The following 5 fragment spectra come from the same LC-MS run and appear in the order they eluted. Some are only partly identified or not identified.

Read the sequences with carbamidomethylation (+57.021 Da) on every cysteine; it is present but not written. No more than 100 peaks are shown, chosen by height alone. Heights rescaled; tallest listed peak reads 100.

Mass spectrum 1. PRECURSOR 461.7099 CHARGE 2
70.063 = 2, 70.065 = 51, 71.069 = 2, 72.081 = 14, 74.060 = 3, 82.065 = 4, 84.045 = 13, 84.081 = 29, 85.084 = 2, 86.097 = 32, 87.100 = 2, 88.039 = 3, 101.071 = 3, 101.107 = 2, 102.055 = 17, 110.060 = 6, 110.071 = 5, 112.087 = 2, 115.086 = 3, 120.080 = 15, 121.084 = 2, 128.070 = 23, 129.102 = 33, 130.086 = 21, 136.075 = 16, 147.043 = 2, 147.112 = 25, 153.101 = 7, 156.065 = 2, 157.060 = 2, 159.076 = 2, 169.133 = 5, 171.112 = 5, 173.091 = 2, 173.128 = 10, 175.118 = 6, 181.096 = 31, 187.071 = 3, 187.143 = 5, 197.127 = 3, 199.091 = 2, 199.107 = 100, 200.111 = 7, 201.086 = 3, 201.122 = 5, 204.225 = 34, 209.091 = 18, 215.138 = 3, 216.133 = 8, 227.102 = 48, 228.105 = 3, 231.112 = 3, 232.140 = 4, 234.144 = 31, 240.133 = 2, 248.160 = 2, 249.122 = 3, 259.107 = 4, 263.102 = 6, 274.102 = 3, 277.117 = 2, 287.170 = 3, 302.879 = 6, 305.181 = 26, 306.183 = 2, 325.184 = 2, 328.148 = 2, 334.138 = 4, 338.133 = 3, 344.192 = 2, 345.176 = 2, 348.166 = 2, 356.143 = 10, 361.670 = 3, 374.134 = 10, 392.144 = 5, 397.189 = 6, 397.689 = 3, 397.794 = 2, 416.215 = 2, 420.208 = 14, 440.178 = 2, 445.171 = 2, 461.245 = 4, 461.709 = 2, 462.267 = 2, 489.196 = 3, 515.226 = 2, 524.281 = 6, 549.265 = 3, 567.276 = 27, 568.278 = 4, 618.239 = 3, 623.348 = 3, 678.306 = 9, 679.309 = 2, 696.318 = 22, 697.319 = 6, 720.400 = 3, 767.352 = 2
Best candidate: (+26.02)-EAEFDASK [80%]
Precursor neutral mass: 921.405 Da
Matched peaks: a2 199.107 | b2 227.102 | y1-H2O 129.102 | y2 234.144 | immonium K-NH3 84.081 | y5 567.276 | y3 305.181 | y1 147.112 | a1 128.070 | y6 696.318 | y1-NH3 130.086 | b2-H2O 209.091 | immonium E 102.055 | immonium F 120.080 | y4 420.208 | immonium E-H2O 84.045 | b3 356.143 | int(EFD-H2O) 374.134 | y6-H2O 678.306 | y2-H2O 216.133 | a2 13C 200.111 | int(FD) 263.102 | y6 13C 697.319 | int(EFD) 392.144 | int(EF-H2O) 259.107 | y5 13C 568.278 | int(FDA) 334.138 | y3-H2O 287.170 | immonium D 88.039 | b3-H2O 338.133 | int(DAS) 274.102 | b2 13C 228.105 | int(EF-CO) 249.122 | int(AE) 201.086 | b5 618.239 | y5-H2O 549.265 | int(DA) 187.071 | immonium K 101.107 | b1 156.065 | immonium F 13C 121.084 | y7 767.352 | int(AE-CO) 173.091 | int(AS) 159.076 | immonium K-NH3 13C 85.084 | y6-H2O 13C 679.309 | int(EF) 277.117 | p 2+ 461.709 | a3 328.148 | y3 13C 306.183

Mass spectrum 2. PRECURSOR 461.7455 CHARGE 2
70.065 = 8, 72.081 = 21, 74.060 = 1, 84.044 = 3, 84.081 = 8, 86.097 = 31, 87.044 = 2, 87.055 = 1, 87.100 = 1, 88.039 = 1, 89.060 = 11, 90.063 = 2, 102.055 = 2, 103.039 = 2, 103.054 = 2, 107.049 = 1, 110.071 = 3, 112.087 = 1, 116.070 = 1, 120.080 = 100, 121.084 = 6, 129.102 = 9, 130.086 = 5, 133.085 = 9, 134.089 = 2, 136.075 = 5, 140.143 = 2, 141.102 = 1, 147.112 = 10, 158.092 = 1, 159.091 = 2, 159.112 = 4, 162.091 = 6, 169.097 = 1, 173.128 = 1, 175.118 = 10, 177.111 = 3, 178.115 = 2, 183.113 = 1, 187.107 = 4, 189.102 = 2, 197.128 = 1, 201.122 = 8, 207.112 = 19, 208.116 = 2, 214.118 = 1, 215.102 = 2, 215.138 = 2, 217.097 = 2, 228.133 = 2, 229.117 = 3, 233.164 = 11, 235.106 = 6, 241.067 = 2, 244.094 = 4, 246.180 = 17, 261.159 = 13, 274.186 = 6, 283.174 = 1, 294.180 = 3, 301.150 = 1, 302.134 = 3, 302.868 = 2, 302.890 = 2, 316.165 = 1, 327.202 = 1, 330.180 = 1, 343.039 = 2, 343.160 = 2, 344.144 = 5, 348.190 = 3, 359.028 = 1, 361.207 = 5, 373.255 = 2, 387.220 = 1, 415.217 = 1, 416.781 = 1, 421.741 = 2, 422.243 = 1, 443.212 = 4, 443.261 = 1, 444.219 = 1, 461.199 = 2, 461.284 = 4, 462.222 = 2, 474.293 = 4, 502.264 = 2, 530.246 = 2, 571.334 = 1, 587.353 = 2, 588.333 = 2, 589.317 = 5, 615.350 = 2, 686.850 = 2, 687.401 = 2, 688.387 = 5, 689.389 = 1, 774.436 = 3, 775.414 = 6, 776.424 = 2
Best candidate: FSVN(+0.98)LDVK [99%]
Precursor neutral mass: 921.476 Da
Order not shown by the fragments: none
Matched peaks: immonium F 120.080 | immonium L/I 86.097 | immonium V 72.081 | a2 207.112 | y2 246.180 | y1 147.112 | y1-H2O 129.102 | int(N(+0.98)L-CO) 201.122 | immonium K-NH3 84.081 | b2 235.106 | y7 775.414 | immonium F 13C 121.084 | y5 589.317 | y1-NH3 130.086 | y6 688.387 | int(N(+0.98)LD) 344.144 | y3 361.207 | int(SV) 187.107 | y4 474.293 | int(SV-CO) 159.112 | int(VN(+0.98)LD) 443.212 | int(N(+0.98)L) 229.117 | int(SVN(+0.98)) 302.134 | int(VN(+0.98)) 215.102 | a2 13C 208.116 | y7 13C 776.424 | b2-H2O 217.097 | immonium D 88.039 | immonium L/I 13C 87.100 | b3-H2O 316.165 | int(SVN(+0.98)L) 415.217 | y6 13C 689.389 | int(SV-H2O) 169.097 | int(VN(+0.98)LD) 13C 444.219

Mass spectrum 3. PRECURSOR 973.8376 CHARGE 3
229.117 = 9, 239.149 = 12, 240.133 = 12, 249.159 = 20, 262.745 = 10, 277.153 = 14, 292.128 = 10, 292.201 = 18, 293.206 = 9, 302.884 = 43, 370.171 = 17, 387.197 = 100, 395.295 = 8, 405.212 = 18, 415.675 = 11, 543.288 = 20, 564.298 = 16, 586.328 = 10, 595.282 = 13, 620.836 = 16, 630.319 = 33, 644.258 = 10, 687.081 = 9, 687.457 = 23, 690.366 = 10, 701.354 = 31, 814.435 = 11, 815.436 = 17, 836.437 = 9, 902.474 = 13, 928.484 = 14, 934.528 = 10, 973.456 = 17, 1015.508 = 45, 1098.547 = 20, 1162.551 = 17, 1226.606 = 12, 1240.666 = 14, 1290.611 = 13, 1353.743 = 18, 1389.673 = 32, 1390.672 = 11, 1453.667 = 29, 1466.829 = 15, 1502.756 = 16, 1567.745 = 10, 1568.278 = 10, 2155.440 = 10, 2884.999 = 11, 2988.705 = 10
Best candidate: YLQKPGQSPQLLIYQM(+15.99)SNLASGVPDR [50%]; alternatively YLQKPGQSPQLLLYQM(+15.99)SNLASGVPDR [50%]
Precursor neutral mass: 2918.491 Da
Matched peaks, assuming the first: y3 387.197 | y10 1015.508 | y6 630.319 | y13-CH4SO 1389.673 | y7 701.354 | y13 1453.667 | y11-CH4SO 1098.547 | y5 543.288 | a2 249.159 | b3 405.212 | b12 1353.743 | b7 815.436 | y3-NH3 370.171 | y11 1162.551 | y14-CH4SO 1502.756 | b11 2+ 620.836 | b10 2+ 564.298 | b13 1466.829 | b11 1240.666 | b2 277.153 | y9 928.484 | int(PGQSPQ) 595.282 | b8 902.474 | y12 1290.611 | y12-CH4SO 1226.606 | y8 814.435 | y13-CH4SO 13C 1390.672 | int(YQ) 292.128

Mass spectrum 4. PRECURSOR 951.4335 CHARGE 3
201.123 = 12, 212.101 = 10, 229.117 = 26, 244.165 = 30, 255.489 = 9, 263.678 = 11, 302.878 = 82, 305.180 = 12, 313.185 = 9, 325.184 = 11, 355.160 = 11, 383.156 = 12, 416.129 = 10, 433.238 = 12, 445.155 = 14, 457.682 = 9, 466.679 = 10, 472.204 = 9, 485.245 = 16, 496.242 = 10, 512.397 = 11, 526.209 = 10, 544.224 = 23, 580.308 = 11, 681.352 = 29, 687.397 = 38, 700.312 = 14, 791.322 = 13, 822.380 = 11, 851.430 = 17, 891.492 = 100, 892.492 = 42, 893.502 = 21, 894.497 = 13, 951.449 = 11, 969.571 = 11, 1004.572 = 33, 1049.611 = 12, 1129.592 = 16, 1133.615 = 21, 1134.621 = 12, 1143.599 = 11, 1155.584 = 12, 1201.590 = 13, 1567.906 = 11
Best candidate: AEDLALYYCQQYYN(+0.98)YPLTFGAGTK at M+2 [30%]; alternatively AEDLALYYCQQ(+0.98)YYNYPLTFGAGTK at M+2 [15%]; alternatively AEDLALYYCQ(+0.98)QYYNYPLTFGAGTK at M+2 [10%]
Precursor neutral mass: 2851.279 Da (M+2 peak)
Matched peaks, assuming the first: y9 891.492 | y9 13C 892.492 | y7 681.352 | y9 13C2 893.502 | y9 13C3 894.497 | y3 305.180 | y5 433.238 | y6 580.308

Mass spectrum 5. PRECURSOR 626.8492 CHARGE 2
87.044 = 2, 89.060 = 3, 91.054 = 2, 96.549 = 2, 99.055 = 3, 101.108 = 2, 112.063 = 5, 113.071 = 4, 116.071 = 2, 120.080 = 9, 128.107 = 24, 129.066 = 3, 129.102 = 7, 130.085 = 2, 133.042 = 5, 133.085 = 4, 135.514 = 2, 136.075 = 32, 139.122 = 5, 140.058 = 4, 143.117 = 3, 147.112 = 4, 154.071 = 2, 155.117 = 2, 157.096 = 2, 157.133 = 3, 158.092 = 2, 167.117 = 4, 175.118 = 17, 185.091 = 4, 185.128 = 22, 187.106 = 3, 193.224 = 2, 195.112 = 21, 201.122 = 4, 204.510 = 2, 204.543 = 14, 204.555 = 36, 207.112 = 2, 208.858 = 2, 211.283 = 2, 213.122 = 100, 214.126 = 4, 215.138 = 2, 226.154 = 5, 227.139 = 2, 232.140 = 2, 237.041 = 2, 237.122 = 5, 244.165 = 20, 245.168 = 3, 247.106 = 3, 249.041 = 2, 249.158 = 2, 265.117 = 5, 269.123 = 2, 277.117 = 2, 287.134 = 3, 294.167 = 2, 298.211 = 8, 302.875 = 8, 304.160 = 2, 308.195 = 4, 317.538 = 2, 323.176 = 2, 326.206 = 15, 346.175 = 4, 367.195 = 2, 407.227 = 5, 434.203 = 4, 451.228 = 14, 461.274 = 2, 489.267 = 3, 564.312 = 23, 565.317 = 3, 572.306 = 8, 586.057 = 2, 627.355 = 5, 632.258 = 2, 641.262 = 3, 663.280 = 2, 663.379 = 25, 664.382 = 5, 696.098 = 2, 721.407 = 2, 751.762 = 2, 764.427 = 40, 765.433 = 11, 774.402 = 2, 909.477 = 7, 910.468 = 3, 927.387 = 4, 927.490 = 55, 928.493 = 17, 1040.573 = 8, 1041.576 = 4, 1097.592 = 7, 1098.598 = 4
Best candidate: (+42.01)-LGIYTVLFER [85%]
Precursor neutral mass: 1251.684 Da
Order not shown by the fragments: none
Matched peaks: b2 213.122 | y7 927.490 | y6 764.427 | immonium Y 136.075 | y5 663.379 | a1 128.107 | y4 564.312 | a2 185.128 | b2-H2O 195.112 | y7 13C 928.493 | y1 175.118 | b3 326.206 | y3 451.228 | y6 13C 765.433 | immonium F 120.080 | a3 298.211 | y8 1040.573 | b5-H2O 572.306 | y9 1097.592 | y7-H2O 909.477 | y5 13C 664.382 | int(YT) 265.117 | int(YT-CO) 237.122 | b2 13C 214.126 | y8 13C 1041.576 | y3-NH3 434.203 | int(TV) 201.122 | y9 13C 1098.598 | b3-H2O 308.195 | y2-NH3 287.134 | y4 13C 565.317 | int(YT-H2O) 247.106 | b4 489.267 | y7-NH3 910.468 | int(FE) 277.117 | y2 304.160 | a4 461.274 | y1-NH3 158.092

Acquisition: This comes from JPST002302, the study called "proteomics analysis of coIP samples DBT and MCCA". Sample organism: Mus musculus. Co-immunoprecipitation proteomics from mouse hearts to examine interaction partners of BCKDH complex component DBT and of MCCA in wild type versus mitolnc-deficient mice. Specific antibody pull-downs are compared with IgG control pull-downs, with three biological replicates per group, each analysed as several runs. Sample conditions: genotype: wild type; treatment: anti-MCCA antibody pull-down. Proteins were proteolysed with trypsin. MS2 spectra: HCD, acquired on Q Exactive.